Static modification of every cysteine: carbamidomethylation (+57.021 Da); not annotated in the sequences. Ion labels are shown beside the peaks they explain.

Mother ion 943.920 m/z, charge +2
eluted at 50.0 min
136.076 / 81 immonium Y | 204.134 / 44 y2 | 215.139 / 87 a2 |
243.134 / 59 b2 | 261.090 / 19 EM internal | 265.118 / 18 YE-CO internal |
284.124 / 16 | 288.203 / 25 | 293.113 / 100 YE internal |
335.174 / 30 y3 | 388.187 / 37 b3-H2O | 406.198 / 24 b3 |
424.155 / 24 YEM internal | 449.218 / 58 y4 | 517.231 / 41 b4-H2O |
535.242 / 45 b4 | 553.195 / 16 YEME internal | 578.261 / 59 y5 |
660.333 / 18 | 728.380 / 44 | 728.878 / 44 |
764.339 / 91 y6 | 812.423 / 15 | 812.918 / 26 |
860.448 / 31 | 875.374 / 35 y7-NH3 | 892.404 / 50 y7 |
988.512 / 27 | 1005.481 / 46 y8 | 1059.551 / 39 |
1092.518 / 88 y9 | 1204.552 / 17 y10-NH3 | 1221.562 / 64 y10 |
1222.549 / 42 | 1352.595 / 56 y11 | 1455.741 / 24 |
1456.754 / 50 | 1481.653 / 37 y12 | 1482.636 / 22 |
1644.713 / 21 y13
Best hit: EIYEMESLQWENMGK [very strong, 99%]
Calculated mass: 1885.8226 Da | Explained intensity: 75% | Bonds covered: 12 of 14 | From protein: Zinc finger protein 571 (ZNF571, Q7Z3V5) | Residues: 61-75 | Protein's organism: Homo sapiens | Precursor neutral mass: 1885.825 Da | Residues whose order the peaks leave open: E1-I2, G14-K15

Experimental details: The sample originates from Homo sapiens. Digest: trypsin. Peptide fragmentation: HCD.